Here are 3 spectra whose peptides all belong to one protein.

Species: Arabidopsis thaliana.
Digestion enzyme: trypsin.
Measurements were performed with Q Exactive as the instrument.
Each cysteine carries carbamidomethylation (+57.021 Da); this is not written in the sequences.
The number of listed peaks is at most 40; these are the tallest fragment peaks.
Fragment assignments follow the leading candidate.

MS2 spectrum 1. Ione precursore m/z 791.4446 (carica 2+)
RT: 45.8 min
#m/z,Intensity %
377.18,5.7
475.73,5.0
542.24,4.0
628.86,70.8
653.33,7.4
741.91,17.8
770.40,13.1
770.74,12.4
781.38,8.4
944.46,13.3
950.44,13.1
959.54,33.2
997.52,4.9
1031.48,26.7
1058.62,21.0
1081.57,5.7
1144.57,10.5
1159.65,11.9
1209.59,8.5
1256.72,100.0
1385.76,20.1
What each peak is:
959.54,y8
1058.62,y9
1159.65,y10
1256.72,y11
628.86,y11++
1385.76,y12
741.91,y13++
1209.59,b11
950.44,b9-H2O
Assignment: VPEPTVDETIQILK
Certainty: near certain

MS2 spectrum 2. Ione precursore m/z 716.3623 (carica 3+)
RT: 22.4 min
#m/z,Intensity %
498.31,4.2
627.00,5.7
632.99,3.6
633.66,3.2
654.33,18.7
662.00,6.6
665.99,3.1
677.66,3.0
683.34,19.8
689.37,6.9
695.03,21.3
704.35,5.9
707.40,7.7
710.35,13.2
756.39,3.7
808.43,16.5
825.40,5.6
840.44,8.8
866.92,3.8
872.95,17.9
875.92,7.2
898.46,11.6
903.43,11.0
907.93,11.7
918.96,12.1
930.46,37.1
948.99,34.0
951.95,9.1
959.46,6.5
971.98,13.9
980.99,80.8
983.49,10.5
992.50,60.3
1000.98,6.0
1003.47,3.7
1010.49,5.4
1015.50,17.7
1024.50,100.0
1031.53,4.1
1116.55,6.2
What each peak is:
498.31,y4
756.39,y6
903.43,y7
1031.53,y8
707.40,y11++
808.43,y13++
872.95,y14++
930.46,y15++
980.99,y16++
654.33,y16+++
1024.50,y17++
683.34,y17+++
1003.47,b9
1116.55,b10
825.40,b14++
875.92,b15++
1000.98,b17++
948.99,y16-CH4SO++
971.98,y16-H2O++
992.50,y17-CH4SO++
1015.50,y17-H2O++
866.92,b15-H2O++
695.03,p-CH4SO+++
710.35,p-H2O+++
Assignment: VSTDESDRLLKM(+15.99)EETLHK
Certainty: near certain

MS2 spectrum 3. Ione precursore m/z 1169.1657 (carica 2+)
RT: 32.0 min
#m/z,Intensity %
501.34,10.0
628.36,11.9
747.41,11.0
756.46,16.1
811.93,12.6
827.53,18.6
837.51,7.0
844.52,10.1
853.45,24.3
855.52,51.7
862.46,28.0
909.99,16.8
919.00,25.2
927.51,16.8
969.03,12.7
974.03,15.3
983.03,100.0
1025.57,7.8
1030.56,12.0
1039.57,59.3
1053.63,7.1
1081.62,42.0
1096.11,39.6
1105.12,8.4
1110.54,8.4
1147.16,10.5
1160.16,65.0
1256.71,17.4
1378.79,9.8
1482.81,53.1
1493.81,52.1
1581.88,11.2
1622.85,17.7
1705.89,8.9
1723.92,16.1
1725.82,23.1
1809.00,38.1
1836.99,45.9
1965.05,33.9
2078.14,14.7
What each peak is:
501.34,y4
844.52,y7
1256.71,y11
1482.81,y13
1581.88,y14
628.36,b5
756.46,b6
855.52,b7
1081.62,b9
1378.79,b12
1493.81,b13
747.41,b13++
1622.85,b14
811.93,b14++
1723.92,b15
862.46,b15++
1836.99,b16
919.00,b16++
1965.05,b17
983.03,b17++
2078.14,b18
1039.57,b18++
1096.11,b19++
837.51,b7-H2O
1705.89,b15-H2O
853.45,b15-H2O++
909.99,b16-H2O++
974.03,b17-H2O++
1030.56,b18-H2O++
827.53,a7
1053.63,a9
1809.00,a16
1160.16,p-H2O++
Assignment: RFQPVKVPEPTVDETIQILK
Certainty: near certain

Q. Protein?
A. Chaperone protein ClpC1, chloroplastic (CLPC1, Q9FI56).

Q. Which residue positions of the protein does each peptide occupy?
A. RFQPVKVPEPTVDETIQILK (427-446), VPEPTVDETIQILK (433-446), VSTDESDRLLKMEETLHK (591-608).

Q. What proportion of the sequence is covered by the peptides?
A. They cover 38 of 929 residues (4%).